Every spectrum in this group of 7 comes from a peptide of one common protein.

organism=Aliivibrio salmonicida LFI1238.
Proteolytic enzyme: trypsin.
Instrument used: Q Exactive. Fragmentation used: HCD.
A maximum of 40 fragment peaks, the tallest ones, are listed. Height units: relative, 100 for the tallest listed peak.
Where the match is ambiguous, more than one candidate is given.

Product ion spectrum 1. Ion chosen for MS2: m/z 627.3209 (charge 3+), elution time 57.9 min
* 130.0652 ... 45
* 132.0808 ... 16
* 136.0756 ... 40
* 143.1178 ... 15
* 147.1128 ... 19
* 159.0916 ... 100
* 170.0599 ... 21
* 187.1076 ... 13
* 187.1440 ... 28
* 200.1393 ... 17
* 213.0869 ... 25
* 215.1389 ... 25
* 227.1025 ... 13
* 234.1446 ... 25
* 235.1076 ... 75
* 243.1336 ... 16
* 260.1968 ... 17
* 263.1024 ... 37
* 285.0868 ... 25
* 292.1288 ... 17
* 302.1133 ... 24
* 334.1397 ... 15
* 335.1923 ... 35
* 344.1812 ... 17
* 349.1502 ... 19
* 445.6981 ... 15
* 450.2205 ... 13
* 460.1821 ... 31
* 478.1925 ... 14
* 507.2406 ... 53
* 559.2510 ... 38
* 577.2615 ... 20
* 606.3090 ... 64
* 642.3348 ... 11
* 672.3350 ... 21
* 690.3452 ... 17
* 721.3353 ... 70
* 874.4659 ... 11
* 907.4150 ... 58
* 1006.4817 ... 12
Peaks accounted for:
147.1128,y1
234.1446,y2
335.1923,y3
450.2205,y4
507.2406,y5
606.3090,y6
721.3353,y7
907.4150,y8
1006.4817,y9
478.1925,b4
577.2615,b5
690.3452,b6
874.4659,b8
445.6981,y8-NH3^2+
460.1821,b4-H2O
559.2510,b5-H2O
672.3350,b6-H2O
292.1288,internal YQ
302.1133,internal WD
349.1502,internal GYQ
136.0756,imm Y
Likeliest peptide: EGYQVILAVWDVGDTSK 0.99

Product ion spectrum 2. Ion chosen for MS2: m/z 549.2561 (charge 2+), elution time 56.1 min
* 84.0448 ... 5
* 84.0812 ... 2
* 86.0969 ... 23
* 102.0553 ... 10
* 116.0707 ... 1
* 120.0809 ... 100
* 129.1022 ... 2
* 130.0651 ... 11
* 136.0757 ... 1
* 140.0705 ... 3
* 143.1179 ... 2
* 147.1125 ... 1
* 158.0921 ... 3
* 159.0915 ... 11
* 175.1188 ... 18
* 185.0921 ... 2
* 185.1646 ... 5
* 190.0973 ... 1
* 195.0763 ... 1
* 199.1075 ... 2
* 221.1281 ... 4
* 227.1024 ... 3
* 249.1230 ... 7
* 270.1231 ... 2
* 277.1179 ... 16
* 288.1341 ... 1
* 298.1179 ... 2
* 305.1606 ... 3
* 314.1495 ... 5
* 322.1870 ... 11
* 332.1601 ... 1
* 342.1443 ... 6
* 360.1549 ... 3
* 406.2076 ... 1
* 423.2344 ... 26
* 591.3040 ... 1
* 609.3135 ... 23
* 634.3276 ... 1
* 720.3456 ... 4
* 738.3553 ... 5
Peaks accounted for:
175.1188,y1
322.1870,y2
423.2344,y3
609.3135,y4
305.1606,y4^2+
738.3553,y5
360.1549,b3
158.0921,y1-NH3
406.2076,y3-NH3
591.3040,y4-H2O
720.3456,y5-H2O
195.0763,b2-H2O
342.1443,b3-H2O
84.0448,a1
185.0921,a2
332.1601,a3
221.1281,internal TF-CO
249.1230,internal TF
270.1231,internal WT-H2O
277.1179,internal FE
288.1341,internal WT
102.0553,imm E
120.0809,imm F
159.0915,imm W
Likeliest peptide: [-17.0265]-QTFEWTFR 0.99

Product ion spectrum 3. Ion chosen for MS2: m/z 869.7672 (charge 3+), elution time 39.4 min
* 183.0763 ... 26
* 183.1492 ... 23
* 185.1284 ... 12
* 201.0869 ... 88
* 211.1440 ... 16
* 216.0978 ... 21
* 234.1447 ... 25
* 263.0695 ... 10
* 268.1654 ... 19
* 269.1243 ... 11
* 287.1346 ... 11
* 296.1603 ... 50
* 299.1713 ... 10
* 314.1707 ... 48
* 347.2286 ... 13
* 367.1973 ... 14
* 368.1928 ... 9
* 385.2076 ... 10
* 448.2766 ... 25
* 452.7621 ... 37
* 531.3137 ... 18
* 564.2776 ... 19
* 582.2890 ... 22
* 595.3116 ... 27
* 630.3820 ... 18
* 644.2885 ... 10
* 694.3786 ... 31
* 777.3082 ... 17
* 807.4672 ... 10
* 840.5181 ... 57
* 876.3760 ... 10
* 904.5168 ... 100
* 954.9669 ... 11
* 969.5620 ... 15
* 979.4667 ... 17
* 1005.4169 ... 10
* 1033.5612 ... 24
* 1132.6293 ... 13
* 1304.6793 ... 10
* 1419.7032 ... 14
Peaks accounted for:
234.1447,y2
347.2286,y3
448.2766,y4
595.3116,y5
694.3786,y6
807.4672,y7
904.5168,y8
452.7621,y8^2+
1033.5612,y9
1132.6293,y10
1304.6793,y12
1419.7032,y13
954.9669,y17^2+
201.0869,b2
314.1707,b3
385.2076,b4
531.3137,y5-CH4SO
630.3820,y6-CH4SO
840.5181,y8-CH4SO
969.5620,y9-CH4SO
183.0763,b2-H2O
296.1603,b3-H2O
367.1973,b4-H2O
582.2890,b6-H2O
183.1492,internal PI-CO
185.1284,internal AL
211.1440,internal PI
216.0978,internal NT
263.0695,internal DM[+15.9949]
269.1243,internal ANT-H2O
287.1346,internal ANT
299.1713,internal LAN
Likeliest peptide: EALANTVVDM[+15.9949]KDGDVEPIVM[+15.9949]TLSK 0.99

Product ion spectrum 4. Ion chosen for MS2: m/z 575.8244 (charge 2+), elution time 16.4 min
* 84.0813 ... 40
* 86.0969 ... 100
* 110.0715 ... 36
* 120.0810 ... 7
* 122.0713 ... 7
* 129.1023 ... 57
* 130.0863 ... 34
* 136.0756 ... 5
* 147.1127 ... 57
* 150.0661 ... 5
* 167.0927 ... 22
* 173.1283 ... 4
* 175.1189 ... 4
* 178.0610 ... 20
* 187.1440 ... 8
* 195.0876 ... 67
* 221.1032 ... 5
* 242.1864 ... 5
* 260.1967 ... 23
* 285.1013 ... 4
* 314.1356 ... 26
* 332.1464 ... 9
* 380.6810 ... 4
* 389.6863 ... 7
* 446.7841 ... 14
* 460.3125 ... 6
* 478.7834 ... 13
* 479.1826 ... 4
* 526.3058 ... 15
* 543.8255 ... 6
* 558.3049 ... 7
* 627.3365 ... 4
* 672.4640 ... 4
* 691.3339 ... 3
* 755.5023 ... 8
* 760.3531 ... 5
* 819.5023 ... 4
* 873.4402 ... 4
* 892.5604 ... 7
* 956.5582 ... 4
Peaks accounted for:
147.1127,y1
260.1967,y2
460.3125,y4
672.4640,y6
819.5023,y7
956.5582,y8
478.7834,y8^2+
195.0876,b2
332.1464,b3
479.1826,b4
691.3339,b6
389.6863,b7^2+
129.1023,y1-H2O
130.0863,y1-NH3
242.1864,y2-H2O
755.5023,y7-CH4SO
892.5604,y8-CH4SO
446.7841,y8-CH4SO^2+
314.1356,b3-H2O
627.3365,b6-CH4SO
760.3531,b7-H2O
380.6810,b7-H2O^2+
873.4402,b8-H2O
167.0927,a2
543.8255,precursor-CH4SO^2+
285.1013,internal HM[+15.9949]
84.0813,imm K-NH3
86.0969,imm L/I
110.0715,imm H
Likeliest peptide: GHHM[+15.9949]LVSIIK 0.99

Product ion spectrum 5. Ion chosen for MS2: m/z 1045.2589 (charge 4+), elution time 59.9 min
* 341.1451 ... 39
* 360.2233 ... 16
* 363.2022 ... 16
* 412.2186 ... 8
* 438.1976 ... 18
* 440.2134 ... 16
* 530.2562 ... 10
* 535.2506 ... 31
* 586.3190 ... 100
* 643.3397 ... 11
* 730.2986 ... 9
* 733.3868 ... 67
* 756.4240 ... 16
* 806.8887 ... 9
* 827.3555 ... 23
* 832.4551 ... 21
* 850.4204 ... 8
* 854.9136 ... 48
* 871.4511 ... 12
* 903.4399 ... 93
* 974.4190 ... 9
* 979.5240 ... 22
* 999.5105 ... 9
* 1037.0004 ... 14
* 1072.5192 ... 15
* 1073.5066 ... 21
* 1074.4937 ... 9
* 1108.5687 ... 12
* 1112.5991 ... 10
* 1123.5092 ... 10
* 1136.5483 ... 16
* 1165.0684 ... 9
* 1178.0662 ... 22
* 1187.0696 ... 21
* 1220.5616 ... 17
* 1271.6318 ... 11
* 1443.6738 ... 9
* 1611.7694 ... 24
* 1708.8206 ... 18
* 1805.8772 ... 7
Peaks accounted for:
360.2233,y3
586.3190,y5
733.3868,y6
832.4551,y7
979.5240,y8
1108.5687,y9
1271.6318,y10
1443.6738,y12
1611.7694,y14
1708.8206,y15
854.9136,y15^2+
1805.8772,y16
903.4399,y16^2+
530.2562,b5
643.3397,b6
756.4240,b7
871.4511,b8
999.5105,b9
1112.5991,b10
850.4204,b15^2+
1037.0004,b18^2+
1072.5192,b19^2+
1136.5483,b20^2+
1187.0696,b21^2+
1178.0662,b21-H2O^2+
341.1451,internal PEN
363.2022,internal PPPA
438.1976,internal PPAGD
440.2134,internal PENV
535.2506,internal PPPAGD
Likeliest peptide: NTKGELIDQITSDFHLMEAQTPPPAGDYEFVFPENVK 0.99

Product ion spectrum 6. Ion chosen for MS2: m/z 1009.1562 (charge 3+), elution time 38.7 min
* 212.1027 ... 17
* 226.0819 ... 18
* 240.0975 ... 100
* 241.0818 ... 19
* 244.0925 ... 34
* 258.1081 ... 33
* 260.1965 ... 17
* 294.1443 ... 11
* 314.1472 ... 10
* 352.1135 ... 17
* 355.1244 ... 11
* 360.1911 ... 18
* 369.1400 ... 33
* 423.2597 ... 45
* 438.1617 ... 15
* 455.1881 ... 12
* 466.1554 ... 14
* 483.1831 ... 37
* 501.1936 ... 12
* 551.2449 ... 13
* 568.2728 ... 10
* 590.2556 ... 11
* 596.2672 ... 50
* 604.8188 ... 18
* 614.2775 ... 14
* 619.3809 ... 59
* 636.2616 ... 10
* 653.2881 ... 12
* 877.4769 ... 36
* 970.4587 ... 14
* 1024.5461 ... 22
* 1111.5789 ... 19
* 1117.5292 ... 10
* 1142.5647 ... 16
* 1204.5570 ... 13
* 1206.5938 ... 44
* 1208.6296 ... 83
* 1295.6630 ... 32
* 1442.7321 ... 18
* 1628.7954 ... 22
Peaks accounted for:
260.1965,y2
423.2597,y3
619.3809,y5
877.4769,y8
1024.5461,y9
1111.5789,y10
1208.6296,y11
604.8188,y11^2+
1295.6630,y12
1442.7321,y13
1628.7954,y15
1142.5647,y21^2+
1206.5938,y23^2+
258.1081,b2
501.1936,b4
614.2775,b5
240.0975,b2-H2O
241.0818,b2-NH3
369.1400,b3-H2O
483.1831,b4-H2O
596.2672,b5-H2O
653.2881,b6-H2O
212.1027,internal NP
226.0819,internal EN-H2O
244.0925,internal EN
314.1472,internal GAGQ
360.1911,internal PVY
590.2556,internal PSFGSN
Likeliest peptide: EQENIGAGQLNDKGEFSPSFGSNPVYLK 0.99

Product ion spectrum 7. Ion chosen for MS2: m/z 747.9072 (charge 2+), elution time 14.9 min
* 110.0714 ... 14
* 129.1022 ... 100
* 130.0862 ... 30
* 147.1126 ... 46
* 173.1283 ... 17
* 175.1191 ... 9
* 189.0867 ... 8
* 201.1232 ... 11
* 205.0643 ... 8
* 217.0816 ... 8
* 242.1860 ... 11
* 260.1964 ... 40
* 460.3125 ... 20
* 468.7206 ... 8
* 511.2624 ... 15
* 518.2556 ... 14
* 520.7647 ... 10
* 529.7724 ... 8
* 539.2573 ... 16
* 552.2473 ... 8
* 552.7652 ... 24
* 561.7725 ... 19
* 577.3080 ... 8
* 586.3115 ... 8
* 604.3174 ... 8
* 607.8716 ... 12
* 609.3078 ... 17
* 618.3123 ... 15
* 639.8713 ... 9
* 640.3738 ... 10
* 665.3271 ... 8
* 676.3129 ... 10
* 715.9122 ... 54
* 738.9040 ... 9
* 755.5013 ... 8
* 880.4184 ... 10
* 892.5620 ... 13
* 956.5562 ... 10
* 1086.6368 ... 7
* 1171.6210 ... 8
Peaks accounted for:
147.1126,y1
260.1964,y2
460.3125,y4
956.5562,y8
639.8713,y11^2+
217.0816,b2
539.2573,b5
676.3129,b6
468.7206,b8^2+
518.2556,b9^2+
561.7725,b10^2+
618.3123,b11^2+
129.1022,y1-H2O
130.0862,y1-NH3
242.1860,y2-H2O
755.5013,y7-CH4SO
892.5620,y8-CH4SO
1086.6368,y10-CH4SO
607.8716,y11-CH4SO^2+
552.7652,b10-H2O^2+
1171.6210,b11-CH4SO
609.3078,b11-H2O^2+
189.0867,a2
511.2624,a5
715.9122,precursor-CH4SO^2+
738.9040,precursor-H2O^2+
173.1283,internal SI-CO
201.1232,internal SI
110.0714,imm H
640.3738,y11^2+ isotope
Likeliest peptide: SEKGHHM[+15.9949]LVSIIK 0.99

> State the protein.
GlcNAc-binding protein A (gbpA, B6EQB6).

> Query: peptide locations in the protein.
QTFEWTFR (112-119), EGYQVILAVWDVGDTSK (179-195), EQENIGAGQLNDKGEFSPSFGSNPVYLK (276-303), EALANTVVDMKDGDVEPIVMTLSK (366-389), SEKGHHMLVSIIK (390-402), GHHMLVSIIK (393-402), NTKGELIDQITSDFHLMEAQTPPPAGDYEFVFPENVK (403-439).

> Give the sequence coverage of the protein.
They cover 127 of 491 residues (26%).